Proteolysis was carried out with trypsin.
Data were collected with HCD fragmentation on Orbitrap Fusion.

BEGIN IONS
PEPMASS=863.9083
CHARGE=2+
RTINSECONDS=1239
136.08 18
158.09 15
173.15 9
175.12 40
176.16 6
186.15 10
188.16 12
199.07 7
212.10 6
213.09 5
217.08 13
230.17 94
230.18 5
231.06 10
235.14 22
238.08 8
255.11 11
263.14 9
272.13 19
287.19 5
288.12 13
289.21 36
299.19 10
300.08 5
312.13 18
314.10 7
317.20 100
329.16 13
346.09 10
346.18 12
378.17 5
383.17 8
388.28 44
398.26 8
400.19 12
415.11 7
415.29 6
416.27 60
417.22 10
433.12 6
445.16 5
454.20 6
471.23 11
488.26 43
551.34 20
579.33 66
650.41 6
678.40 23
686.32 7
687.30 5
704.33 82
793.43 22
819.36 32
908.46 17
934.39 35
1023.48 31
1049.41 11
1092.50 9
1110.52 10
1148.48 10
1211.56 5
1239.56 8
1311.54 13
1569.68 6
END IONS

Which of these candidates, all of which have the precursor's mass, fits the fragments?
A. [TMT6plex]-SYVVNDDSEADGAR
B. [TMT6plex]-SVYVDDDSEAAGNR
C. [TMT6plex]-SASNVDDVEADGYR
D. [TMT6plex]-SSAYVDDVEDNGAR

The answer is [TMT6plex]-SVYVDDDSEAAGNR, option B.

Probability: 99%
Peaks accounted for: 317.20 (b1+) | 230.17 (whole tag) | 704.33 (y7+) | 579.33 (b3+) | 416.27 (b2+) | 388.28 (a2+) | 488.26 (y5+) | 175.12 (y1+) | 289.21 (a1+) | 934.39 (y9+) | 819.36 (y8+) | 1023.48 (b7+) | 678.40 (b4+) | 793.43 (b5+) | 235.14 (int VY-CO) | 551.34 (a3+) | 272.13 (y2-NH3+) | 136.08 (imm. Y) | 908.46 (b6+) | 158.09 (y1-NH3+) | 329.16 (y3-NH3+) | 1311.54 (y12+) | 217.08 (int SE) | 288.12 (int SEA) | 400.19 (y4-NH3+) | 346.18 (y3+) | 1049.41 (y10+) | 471.23 (y5-NH3+) | 1110.52 (b8+) | 1148.48 (y11+) | 346.09 (int DDD) | 417.22 (y4+) | 231.06 (int DD) | 263.14 (int VY) | 1092.50 (b8-H2O+) | 1239.56 (b9+) | 398.26 (b2-H2O+) | 199.07 (int SE-H2O) | 686.32 (y7-H2O+) | 433.12 (int DDDS) | 650.41 (a4+) | 687.30 (y7-NH3+) | 1211.56 (a9+) | 378.17 (int YVD) | 445.16 (int VDDD)